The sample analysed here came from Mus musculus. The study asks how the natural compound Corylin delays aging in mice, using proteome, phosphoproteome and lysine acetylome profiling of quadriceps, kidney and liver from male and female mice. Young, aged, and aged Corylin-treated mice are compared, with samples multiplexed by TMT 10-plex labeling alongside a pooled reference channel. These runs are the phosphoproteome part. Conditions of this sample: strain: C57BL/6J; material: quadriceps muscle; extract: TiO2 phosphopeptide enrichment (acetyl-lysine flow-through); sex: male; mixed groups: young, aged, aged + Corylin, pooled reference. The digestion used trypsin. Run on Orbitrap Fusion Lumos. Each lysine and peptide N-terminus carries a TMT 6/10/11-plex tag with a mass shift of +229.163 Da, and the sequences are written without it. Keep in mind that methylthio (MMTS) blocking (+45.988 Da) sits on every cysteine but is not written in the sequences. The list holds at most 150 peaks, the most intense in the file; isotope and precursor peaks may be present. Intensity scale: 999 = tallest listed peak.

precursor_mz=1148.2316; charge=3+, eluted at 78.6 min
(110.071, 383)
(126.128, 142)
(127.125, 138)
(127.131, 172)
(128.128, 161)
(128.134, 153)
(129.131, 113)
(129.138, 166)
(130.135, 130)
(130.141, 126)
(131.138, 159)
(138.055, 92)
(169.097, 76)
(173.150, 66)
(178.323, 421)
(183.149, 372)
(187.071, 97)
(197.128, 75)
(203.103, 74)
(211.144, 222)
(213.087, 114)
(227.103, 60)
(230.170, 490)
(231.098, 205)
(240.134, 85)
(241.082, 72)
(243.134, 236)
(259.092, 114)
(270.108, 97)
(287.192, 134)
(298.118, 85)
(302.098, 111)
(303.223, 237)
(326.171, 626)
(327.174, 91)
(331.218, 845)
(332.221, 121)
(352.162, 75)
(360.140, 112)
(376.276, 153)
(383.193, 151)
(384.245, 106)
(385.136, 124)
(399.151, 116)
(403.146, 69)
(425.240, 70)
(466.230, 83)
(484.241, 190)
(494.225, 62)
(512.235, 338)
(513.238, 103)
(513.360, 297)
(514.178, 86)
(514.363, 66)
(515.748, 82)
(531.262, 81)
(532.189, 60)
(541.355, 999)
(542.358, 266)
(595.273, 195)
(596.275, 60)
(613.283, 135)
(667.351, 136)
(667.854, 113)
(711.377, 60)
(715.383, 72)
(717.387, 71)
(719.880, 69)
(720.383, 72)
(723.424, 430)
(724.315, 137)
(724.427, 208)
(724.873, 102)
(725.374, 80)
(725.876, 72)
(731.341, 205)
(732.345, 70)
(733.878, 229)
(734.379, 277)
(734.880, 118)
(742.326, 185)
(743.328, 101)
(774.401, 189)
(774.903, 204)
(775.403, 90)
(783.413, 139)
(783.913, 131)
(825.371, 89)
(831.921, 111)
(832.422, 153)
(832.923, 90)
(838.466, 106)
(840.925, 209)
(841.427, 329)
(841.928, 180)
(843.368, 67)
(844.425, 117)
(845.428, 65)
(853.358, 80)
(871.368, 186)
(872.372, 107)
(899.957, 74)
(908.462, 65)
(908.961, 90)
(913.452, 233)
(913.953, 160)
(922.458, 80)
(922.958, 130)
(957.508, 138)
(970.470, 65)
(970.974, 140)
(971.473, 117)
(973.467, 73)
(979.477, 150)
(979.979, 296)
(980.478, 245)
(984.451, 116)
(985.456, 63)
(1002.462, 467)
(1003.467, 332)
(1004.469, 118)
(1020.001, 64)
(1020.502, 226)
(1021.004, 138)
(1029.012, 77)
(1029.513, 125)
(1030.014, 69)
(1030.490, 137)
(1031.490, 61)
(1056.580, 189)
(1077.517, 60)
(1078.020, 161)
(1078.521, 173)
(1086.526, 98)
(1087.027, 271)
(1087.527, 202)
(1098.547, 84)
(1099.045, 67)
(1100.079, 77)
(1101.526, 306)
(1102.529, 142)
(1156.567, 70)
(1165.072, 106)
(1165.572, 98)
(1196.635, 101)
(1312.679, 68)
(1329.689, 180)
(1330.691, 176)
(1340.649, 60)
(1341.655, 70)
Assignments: 1002.46 y9, 331.22 b1, 541.36 b3, 1329.69 b10, 733.88 b11²⁺, 783.41 b12²⁺, 840.93 b13²⁺, 922.46 b14²⁺, 979.48 b15²⁺, 1029.01 b16²⁺, 1086.53 b17²⁺, 243.13 y2-H2O, 984.45 y9-H2O, 838.47 b5-H2O, 724.87 b11-H2O²⁺, 774.40 b12-H2O²⁺, 831.92 b13-H2O²⁺, 913.45 b14-H2O²⁺, 970.47 b15-H2O²⁺, 970.97 b15-NH3²⁺, 1020.00 b16-H2O²⁺, 1020.50 b16-NH3²⁺, 1077.52 b17-H2O²⁺, 1078.02 b17-NH3²⁺, 303.22 a1, 513.36 a3, 302.10 int. DGE, 326.17 int. PLD, 352.16 int. HVD, 360.14 int. ETE, 383.19 int. PLDG, 403.15 int. DGET, 512.24 int. PLDGE, 613.28 int. PLDGET, 110.07 H immonium, 230.17 tag ion, 126.13 reporter, 127.13 reporter, 127.13 reporter, 128.13 reporter, 128.13 reporter, 129.13 reporter, 129.14 reporter, 130.14 reporter, 130.14 reporter, 131.14 reporter, 327.17 int. PLD+i, 332.22 b1+i, 513.24 int. PLDGE+i, 514.36 a3+i, 542.36 b3+i, 725.37 b11-H2O²⁺+i, 725.88 b11-H2O²⁺+2i, 734.38 b11²⁺+i, 734.88 b11²⁺+2i, 774.90 b12-H2O²⁺+i, 775.40 b12-H2O²⁺+2i, 783.91 b12²⁺+i, 832.42 b13-H2O²⁺+i, 832.92 b13-H2O²⁺+2i, 841.43 b13²⁺+i, 841.93 b13²⁺+2i, 913.95 b14-H2O²⁺+i, 922.96 b14²⁺+i, 971.47 b15-NH3²⁺+i, 979.98 b15²⁺+i, 980.48 b15²⁺+2i, 985.46 y9-H2O+i, 1003.47 y9+i, 1004.47 y9+2i, 1021.00 b16-NH3²⁺+i, 1029.51 b16²⁺+i, 1030.01 b16²⁺+2i, 1078.52 b17-NH3²⁺+i, 1330.69 b10+i
Assignment: TPIPW[Dioxidation]LSSGEHVDYNVDVGIPLDGETEEL 40%